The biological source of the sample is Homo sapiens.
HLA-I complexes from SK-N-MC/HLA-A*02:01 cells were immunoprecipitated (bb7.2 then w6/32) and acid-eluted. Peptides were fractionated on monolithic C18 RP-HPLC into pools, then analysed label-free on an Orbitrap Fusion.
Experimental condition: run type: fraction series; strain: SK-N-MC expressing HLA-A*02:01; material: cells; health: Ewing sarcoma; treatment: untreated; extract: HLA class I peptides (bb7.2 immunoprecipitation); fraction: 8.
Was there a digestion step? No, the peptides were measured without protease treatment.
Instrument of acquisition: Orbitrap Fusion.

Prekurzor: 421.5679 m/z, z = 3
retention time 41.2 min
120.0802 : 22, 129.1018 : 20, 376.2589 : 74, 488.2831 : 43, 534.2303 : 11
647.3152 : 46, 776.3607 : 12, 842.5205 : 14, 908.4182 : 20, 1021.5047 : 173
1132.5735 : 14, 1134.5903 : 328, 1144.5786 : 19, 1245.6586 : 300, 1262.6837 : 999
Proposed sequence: KLFRDDERAL (confidence 90%)
Modifications: none
Theoretical neutral mass: 1261.6779 Da
Precursor error: +3.2 ppm
Intensity explained: 75%
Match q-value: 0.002
Protein match: Splicing factor, suppressor of white-apricot homolog (SFSWAP, Q12872)
Protein positions: 43-52
Species: Homo sapiens
Measured neutral mass: 1261.682 Da
Residues the ladder does not order: F3-D6, E7-L10
Annotation:
1262.6837 prec
1134.5903 y9
1021.5047 y8
488.2831 y4
120.0802 imm. F
534.2303 internal FRDD